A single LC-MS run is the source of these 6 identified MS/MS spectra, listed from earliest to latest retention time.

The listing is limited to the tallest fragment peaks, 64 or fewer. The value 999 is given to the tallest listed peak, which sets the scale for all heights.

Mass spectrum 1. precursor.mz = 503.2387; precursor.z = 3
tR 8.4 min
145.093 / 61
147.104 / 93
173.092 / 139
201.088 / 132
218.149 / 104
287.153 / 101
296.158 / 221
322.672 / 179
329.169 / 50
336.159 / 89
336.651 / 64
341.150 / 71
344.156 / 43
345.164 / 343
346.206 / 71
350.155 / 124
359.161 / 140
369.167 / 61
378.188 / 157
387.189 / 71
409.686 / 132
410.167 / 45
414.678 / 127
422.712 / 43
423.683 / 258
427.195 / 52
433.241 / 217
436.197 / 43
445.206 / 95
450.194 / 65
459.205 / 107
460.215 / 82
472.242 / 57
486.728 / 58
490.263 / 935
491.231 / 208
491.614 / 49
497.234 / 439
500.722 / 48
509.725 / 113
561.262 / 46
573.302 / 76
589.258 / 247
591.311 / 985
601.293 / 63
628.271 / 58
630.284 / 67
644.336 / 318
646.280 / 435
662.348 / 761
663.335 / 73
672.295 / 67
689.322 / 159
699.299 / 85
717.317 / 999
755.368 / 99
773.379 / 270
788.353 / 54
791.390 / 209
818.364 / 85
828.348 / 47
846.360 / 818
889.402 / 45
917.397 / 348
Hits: {"SSREEGAEATGSQAK": 0.99}
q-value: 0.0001
Peak annotations:
145.093 / 61 "unknown"
147.104 / 93 "unknown"
173.092 / 139 "int AT"
201.088 / 132 "int AE"
218.149 / 104 "y2"
287.153 / 101 "y6-H2O(2+)"
296.158 / 221 "y6(2+)"
322.672 / 179 "y7-H2O(2+)"
329.169 / 50 "unknown"
336.159 / 89 "unknown"
336.651 / 64 "unknown"
341.150 / 71 "unknown"
344.156 / 43 "int GSQA"
345.164 / 343 "unknown"
346.206 / 71 "y3"
350.155 / 124 "b7-H2O(2+)"
359.161 / 140 "b7(2+)"
369.167 / 61 "unknown"
378.188 / 157 "unknown"
387.189 / 71 "y8-H2O(2+)"
409.686 / 132 "unknown"
410.167 / 45 "unknown"
414.678 / 127 "b8-H2O(2+)"
422.712 / 43 "y9-H2O(2+)"
423.683 / 258 "b8(2+)"
427.195 / 52 "unknown"
433.241 / 217 "y4"
436.197 / 43 "unknown"
445.206 / 95 "unknown"
450.194 / 65 "b9-H2O(2+)"
459.205 / 107 "b9(2+)"
460.215 / 82 "b4"
472.242 / 57 "unknown"
486.728 / 58 "unknown"
490.263 / 935 "y5"
491.231 / 208 "unknown"
491.614 / 49 "unknown"
497.234 / 439 "prec-H2O(3+)"
500.722 / 48 "b10-H2O(2+)"
509.725 / 113 "b10(2+)"
561.262 / 46 "a5"
573.302 / 76 "y6-H2O"
589.258 / 247 "b5"
591.311 / 985 "y6"
601.293 / 63 "unknown"
628.271 / 58 "b6-H2O"
630.284 / 67 "unknown"
644.336 / 318 "y7-H2O"
646.280 / 435 "b6"
662.348 / 761 "y7"
663.335 / 73 "unknown"
672.295 / 67 "b14-H2O(2+)"
689.322 / 159 "a7"
699.299 / 85 "b7-H2O"
717.317 / 999 "b7"
755.368 / 99 "unknown"
773.379 / 270 "y8-H2O"
788.353 / 54 "unknown"
791.390 / 209 "y8"
818.364 / 85 "a8"
828.348 / 47 "b8-H2O"
846.360 / 818 "b8"
889.402 / 45 "a9"
917.397 / 348 "b9"

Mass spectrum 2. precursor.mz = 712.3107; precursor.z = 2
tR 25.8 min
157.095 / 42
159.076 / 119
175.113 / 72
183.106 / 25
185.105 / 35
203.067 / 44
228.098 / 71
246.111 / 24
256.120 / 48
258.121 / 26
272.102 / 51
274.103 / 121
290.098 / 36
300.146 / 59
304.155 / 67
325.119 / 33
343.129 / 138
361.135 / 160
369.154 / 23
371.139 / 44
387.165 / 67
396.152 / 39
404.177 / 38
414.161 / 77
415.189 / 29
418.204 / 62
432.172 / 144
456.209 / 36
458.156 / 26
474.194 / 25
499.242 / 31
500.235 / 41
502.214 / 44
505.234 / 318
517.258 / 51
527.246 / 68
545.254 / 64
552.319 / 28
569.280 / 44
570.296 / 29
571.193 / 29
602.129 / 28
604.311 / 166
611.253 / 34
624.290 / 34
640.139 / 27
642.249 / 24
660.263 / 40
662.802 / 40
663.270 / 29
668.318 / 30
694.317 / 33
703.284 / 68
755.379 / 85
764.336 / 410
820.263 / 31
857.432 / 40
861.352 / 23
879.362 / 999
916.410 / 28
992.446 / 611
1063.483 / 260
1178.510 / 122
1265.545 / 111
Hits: {"ASSDALDC(+57.02)VSNER": 0.99}
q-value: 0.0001
Peak annotations:
157.095 / 42 "unknown"
159.076 / 119 "b2"
175.113 / 72 "unknown"
183.106 / 25 "unknown"
185.105 / 35 "unknown"
203.067 / 44 "int SD"
228.098 / 71 "b3-H2O"
246.111 / 24 "b3"
256.120 / 48 "unknown"
258.121 / 26 "unknown"
272.102 / 51 "unknown"
274.103 / 121 "int SDA"
290.098 / 36 "int SSD"
300.146 / 59 "unknown"
304.155 / 67 "unknown"
325.119 / 33 "unknown"
343.129 / 138 "unknown"
361.135 / 160 "b4"
369.154 / 23 "unknown"
371.139 / 44 "unknown"
387.165 / 67 "unknown"
396.152 / 39 "unknown"
404.177 / 38 "a5"
414.161 / 77 "b5-H2O"
415.189 / 29 "unknown"
418.204 / 62 "y3"
432.172 / 144 "b5"
456.209 / 36 "unknown"
458.156 / 26 "unknown"
474.194 / 25 "unknown"
499.242 / 31 "unknown"
500.235 / 41 "unknown"
502.214 / 44 "unknown"
505.234 / 318 "y4"
517.258 / 51 "a6"
527.246 / 68 "b6-H2O"
545.254 / 64 "b6"
552.319 / 28 "unknown"
569.280 / 44 "unknown"
570.296 / 29 "unknown"
571.193 / 29 "unknown"
602.129 / 28 "unknown"
604.311 / 166 "unknown"
611.253 / 34 "unknown"
624.290 / 34 "unknown"
640.139 / 27 "unknown"
642.249 / 24 "unknown"
660.263 / 40 "unknown"
662.802 / 40 "unknown"
663.270 / 29 "unknown"
668.318 / 30 "unknown"
694.317 / 33 "unknown"
703.284 / 68 "unknown"
755.379 / 85 "unknown"
764.336 / 410 "y6"
820.263 / 31 "unknown"
857.432 / 40 "unknown"
861.352 / 23 "y7-H2O"
879.362 / 999 "y7"
916.410 / 28 "unknown"
992.446 / 611 "y8"
1063.483 / 260 "y9"
1178.510 / 122 "y10"
1265.545 / 111 "y11"

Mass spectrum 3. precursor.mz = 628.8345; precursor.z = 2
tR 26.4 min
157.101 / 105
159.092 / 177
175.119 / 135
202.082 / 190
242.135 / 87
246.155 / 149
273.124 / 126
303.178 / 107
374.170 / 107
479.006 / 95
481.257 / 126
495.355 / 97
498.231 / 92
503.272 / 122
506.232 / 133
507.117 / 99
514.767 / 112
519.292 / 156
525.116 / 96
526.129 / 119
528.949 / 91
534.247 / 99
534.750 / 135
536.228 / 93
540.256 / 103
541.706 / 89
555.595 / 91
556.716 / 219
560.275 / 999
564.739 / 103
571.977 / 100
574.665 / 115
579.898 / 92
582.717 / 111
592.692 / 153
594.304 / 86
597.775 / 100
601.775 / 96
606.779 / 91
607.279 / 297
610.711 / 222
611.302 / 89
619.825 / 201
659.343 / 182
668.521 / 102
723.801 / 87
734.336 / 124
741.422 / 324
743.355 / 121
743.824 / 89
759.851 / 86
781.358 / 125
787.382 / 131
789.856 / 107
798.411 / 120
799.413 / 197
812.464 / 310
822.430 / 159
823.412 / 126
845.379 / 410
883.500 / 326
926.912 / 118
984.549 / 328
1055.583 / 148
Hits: {"NSATAALPVEQR": 0.99}
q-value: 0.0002
Peak annotations:
157.101 / 105 "unknown"
159.092 / 177 "unknown"
175.119 / 135 "y1"
202.082 / 190 "b2"
242.135 / 87 "unknown"
246.155 / 149 "unknown"
273.124 / 126 "unknown"
303.178 / 107 "y2"
374.170 / 107 "b4"
479.006 / 95 "unknown"
481.257 / 126 "unknown"
495.355 / 97 "unknown"
498.231 / 92 "b6-H2O"
503.272 / 122 "unknown"
506.232 / 133 "unknown"
507.117 / 99 "unknown"
514.767 / 112 "unknown"
519.292 / 156 "y10-H2O(2+)"
525.116 / 96 "unknown"
526.129 / 119 "unknown"
528.949 / 91 "unknown"
534.247 / 99 "unknown"
534.750 / 135 "unknown"
536.228 / 93 "unknown"
540.256 / 103 "unknown"
541.706 / 89 "unknown"
555.595 / 91 "unknown"
556.716 / 219 "unknown"
560.275 / 999 "unknown"
564.739 / 103 "unknown"
571.977 / 100 "unknown"
574.665 / 115 "unknown"
579.898 / 92 "unknown"
582.717 / 111 "unknown"
592.692 / 153 "unknown"
594.304 / 86 "unknown"
597.775 / 100 "unknown"
601.775 / 96 "unknown"
606.779 / 91 "unknown"
607.279 / 297 "unknown"
610.711 / 222 "unknown"
611.302 / 89 "unknown"
619.825 / 201 "prec-H2O(2+)"
659.343 / 182 "unknown"
668.521 / 102 "unknown"
723.801 / 87 "unknown"
734.336 / 124 "unknown"
741.422 / 324 "y6"
743.355 / 121 "unknown"
743.824 / 89 "unknown"
759.851 / 86 "unknown"
781.358 / 125 "unknown"
787.382 / 131 "unknown"
789.856 / 107 "unknown"
798.411 / 120 "unknown"
799.413 / 197 "unknown"
812.464 / 310 "y7"
822.430 / 159 "unknown"
823.412 / 126 "unknown"
845.379 / 410 "unknown"
883.500 / 326 "y8"
926.912 / 118 "unknown"
984.549 / 328 "y9"
1055.583 / 148 "y10"

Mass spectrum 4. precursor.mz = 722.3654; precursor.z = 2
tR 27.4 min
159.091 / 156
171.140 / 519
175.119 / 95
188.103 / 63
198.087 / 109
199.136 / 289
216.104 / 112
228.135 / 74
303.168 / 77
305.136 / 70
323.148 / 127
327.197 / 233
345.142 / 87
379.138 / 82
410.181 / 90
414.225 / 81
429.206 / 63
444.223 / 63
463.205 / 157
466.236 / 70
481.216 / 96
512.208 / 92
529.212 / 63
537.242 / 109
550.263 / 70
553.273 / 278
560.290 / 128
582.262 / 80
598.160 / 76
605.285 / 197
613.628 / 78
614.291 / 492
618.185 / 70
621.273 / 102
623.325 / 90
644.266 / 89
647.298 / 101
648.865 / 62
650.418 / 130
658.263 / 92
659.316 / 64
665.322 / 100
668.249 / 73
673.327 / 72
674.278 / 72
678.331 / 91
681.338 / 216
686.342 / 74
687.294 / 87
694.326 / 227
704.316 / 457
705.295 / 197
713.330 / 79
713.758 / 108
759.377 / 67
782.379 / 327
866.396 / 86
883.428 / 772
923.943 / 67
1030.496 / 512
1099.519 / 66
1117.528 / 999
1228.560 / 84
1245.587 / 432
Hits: {"VVQSFTTQSYQR": 0.99}
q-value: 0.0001
Peak annotations:
159.091 / 156 "unknown"
171.140 / 519 "unknown"
175.119 / 95 "y1"
188.103 / 63 "unknown"
198.087 / 109 "unknown"
199.136 / 289 "unknown"
216.104 / 112 "unknown"
228.135 / 74 "int VQ"
303.168 / 77 "unknown"
305.136 / 70 "unknown"
323.148 / 127 "unknown"
327.197 / 233 "unknown"
345.142 / 87 "unknown"
379.138 / 82 "unknown"
410.181 / 90 "unknown"
414.225 / 81 "unknown"
429.206 / 63 "unknown"
444.223 / 63 "unknown"
463.205 / 157 "unknown"
466.236 / 70 "y3"
481.216 / 96 "unknown"
512.208 / 92 "unknown"
529.212 / 63 "unknown"
537.242 / 109 "unknown"
550.263 / 70 "y9-H2O(2+)"
553.273 / 278 "y4"
560.290 / 128 "unknown"
582.262 / 80 "unknown"
598.160 / 76 "unknown"
605.285 / 197 "unknown"
613.628 / 78 "unknown"
614.291 / 492 "y10-H2O(2+)"
618.185 / 70 "unknown"
621.273 / 102 "unknown"
623.325 / 90 "unknown"
644.266 / 89 "unknown"
647.298 / 101 "unknown"
648.865 / 62 "unknown"
650.418 / 130 "unknown"
658.263 / 92 "unknown"
659.316 / 64 "unknown"
665.322 / 100 "unknown"
668.249 / 73 "unknown"
673.327 / 72 "unknown"
674.278 / 72 "unknown"
678.331 / 91 "unknown"
681.338 / 216 "y5"
686.342 / 74 "unknown"
687.294 / 87 "unknown"
694.326 / 227 "unknown"
704.316 / 457 "unknown"
705.295 / 197 "unknown"
713.330 / 79 "unknown"
713.758 / 108 "unknown"
759.377 / 67 "unknown"
782.379 / 327 "y6"
866.396 / 86 "y7-NH3"
883.428 / 772 "y7"
923.943 / 67 "unknown"
1030.496 / 512 "y8"
1099.519 / 66 "y9-H2O"
1117.528 / 999 "y9"
1228.560 / 84 "y10-NH3"
1245.587 / 432 "y10"

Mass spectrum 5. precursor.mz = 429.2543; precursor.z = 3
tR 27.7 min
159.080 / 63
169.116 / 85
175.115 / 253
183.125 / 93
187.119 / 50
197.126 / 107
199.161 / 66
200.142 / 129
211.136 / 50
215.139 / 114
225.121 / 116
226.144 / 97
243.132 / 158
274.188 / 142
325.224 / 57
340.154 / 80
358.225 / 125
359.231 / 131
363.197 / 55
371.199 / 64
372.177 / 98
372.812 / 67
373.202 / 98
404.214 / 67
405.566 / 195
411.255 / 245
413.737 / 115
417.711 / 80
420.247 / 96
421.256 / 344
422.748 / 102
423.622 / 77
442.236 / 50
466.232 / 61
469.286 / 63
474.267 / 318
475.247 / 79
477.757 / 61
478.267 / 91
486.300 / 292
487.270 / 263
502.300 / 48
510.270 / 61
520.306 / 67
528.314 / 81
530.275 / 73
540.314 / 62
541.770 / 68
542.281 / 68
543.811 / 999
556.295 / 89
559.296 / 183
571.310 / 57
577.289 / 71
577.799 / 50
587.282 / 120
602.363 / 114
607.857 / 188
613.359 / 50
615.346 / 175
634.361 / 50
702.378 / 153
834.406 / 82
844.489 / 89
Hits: {"AKIEELKDALR": 0.99}
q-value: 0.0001
Peak annotations:
159.080 / 63 "unknown"
169.116 / 85 "unknown"
175.115 / 253 "unknown"
183.125 / 93 "unknown"
187.119 / 50 "unknown"
197.126 / 107 "unknown"
199.161 / 66 "unknown"
200.142 / 129 "b2"
211.136 / 50 "unknown"
215.139 / 114 "unknown"
225.121 / 116 "unknown"
226.144 / 97 "unknown"
243.132 / 158 "unknown"
274.188 / 142 "unknown"
325.224 / 57 "unknown"
340.154 / 80 "unknown"
358.225 / 125 "y6(2+)"
359.231 / 131 "unknown"
363.197 / 55 "unknown"
371.199 / 64 "unknown"
372.177 / 98 "int IEE"
372.812 / 67 "unknown"
373.202 / 98 "unknown"
404.214 / 67 "unknown"
405.566 / 195 "unknown"
411.255 / 245 "unknown"
413.737 / 115 "unknown"
417.711 / 80 "unknown"
420.247 / 96 "unknown"
421.256 / 344 "unknown"
422.748 / 102 "y7(2+)"
423.622 / 77 "unknown"
442.236 / 50 "unknown"
466.232 / 61 "unknown"
469.286 / 63 "unknown"
474.267 / 318 "y4"
475.247 / 79 "unknown"
477.757 / 61 "unknown"
478.267 / 91 "y8-H2O(2+)"
486.300 / 292 "unknown"
487.270 / 263 "y8(2+)"
502.300 / 48 "unknown"
510.270 / 61 "unknown"
520.306 / 67 "unknown"
528.314 / 81 "unknown"
530.275 / 73 "unknown"
540.314 / 62 "unknown"
541.770 / 68 "unknown"
542.281 / 68 "unknown"
543.811 / 999 "y9(2+)"
556.295 / 89 "unknown"
559.296 / 183 "unknown"
571.310 / 57 "b5"
577.289 / 71 "unknown"
577.799 / 50 "unknown"
587.282 / 120 "unknown"
602.363 / 114 "y5"
607.857 / 188 "y10(2+)"
613.359 / 50 "unknown"
615.346 / 175 "unknown"
634.361 / 50 "unknown"
702.378 / 153 "unknown"
834.406 / 82 "unknown"
844.489 / 89 "y7"

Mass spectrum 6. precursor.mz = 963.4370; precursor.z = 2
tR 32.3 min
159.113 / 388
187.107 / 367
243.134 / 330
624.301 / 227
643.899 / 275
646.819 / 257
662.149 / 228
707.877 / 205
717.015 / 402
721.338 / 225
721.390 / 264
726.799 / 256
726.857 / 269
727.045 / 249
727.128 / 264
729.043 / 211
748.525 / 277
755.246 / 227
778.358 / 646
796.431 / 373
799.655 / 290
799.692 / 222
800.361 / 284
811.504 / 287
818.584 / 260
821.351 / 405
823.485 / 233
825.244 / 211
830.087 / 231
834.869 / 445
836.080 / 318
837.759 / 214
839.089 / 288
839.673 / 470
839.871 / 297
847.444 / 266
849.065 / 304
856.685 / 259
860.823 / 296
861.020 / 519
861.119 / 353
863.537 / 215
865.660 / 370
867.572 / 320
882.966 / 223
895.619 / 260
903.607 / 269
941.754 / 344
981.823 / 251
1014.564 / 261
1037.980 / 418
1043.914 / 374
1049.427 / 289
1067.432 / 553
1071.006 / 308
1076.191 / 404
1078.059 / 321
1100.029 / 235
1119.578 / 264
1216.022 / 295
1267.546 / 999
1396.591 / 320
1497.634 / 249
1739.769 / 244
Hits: {"SVLETETVEC(+57.02)GGESETAK": 0.90}
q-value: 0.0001
Peak annotations:
159.113 / 388 "a2"
187.107 / 367 "b2"
243.134 / 330 "unknown"
624.301 / 227 "unknown"
643.899 / 275 "unknown"
646.819 / 257 "unknown"
662.149 / 228 "unknown"
707.877 / 205 "unknown"
717.015 / 402 "unknown"
721.338 / 225 "y7"
721.390 / 264 "unknown"
726.799 / 256 "unknown"
726.857 / 269 "unknown"
727.045 / 249 "unknown"
727.128 / 264 "unknown"
729.043 / 211 "unknown"
748.525 / 277 "unknown"
755.246 / 227 "unknown"
778.358 / 646 "y8"
796.431 / 373 "unknown"
799.655 / 290 "unknown"
799.692 / 222 "unknown"
800.361 / 284 "unknown"
811.504 / 287 "unknown"
818.584 / 260 "unknown"
821.351 / 405 "unknown"
823.485 / 233 "unknown"
825.244 / 211 "unknown"
830.087 / 231 "unknown"
834.869 / 445 "unknown"
836.080 / 318 "unknown"
837.759 / 214 "unknown"
839.089 / 288 "unknown"
839.673 / 470 "unknown"
839.871 / 297 "unknown"
847.444 / 266 "unknown"
849.065 / 304 "unknown"
856.685 / 259 "unknown"
860.823 / 296 "unknown"
861.020 / 519 "unknown"
861.119 / 353 "unknown"
863.537 / 215 "unknown"
865.660 / 370 "unknown"
867.572 / 320 "unknown"
882.966 / 223 "unknown"
895.619 / 260 "unknown"
903.607 / 269 "unknown"
941.754 / 344 "unknown"
981.823 / 251 "unknown"
1014.564 / 261 "unknown"
1037.980 / 418 "unknown"
1043.914 / 374 "unknown"
1049.427 / 289 "y10-H2O"
1067.432 / 553 "y10"
1071.006 / 308 "unknown"
1076.191 / 404 "unknown"
1078.059 / 321 "unknown"
1100.029 / 235 "unknown"
1119.578 / 264 "unknown"
1216.022 / 295 "unknown"
1267.546 / 999 "y12"
1396.591 / 320 "y13"
1497.634 / 249 "y14"
1739.769 / 244 "y16"

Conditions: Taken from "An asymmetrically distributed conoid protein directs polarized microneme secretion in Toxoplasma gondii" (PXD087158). Sample from Toxoplasma gondii ME49. Proximity-labelling proteomics in Toxoplasma gondii to map protein neighbourhoods of the inner conoid. CF5-TurboID samples were compared with cytosolic TurboID controls, and N- and C-terminal ICAT TurboID fusions were compared with matching controls, with two to three biological replicates each. Sample conditions: extract: streptavidin enrichment of biotinylated proteins, in-gel tryptic digest. Protease: trypsin.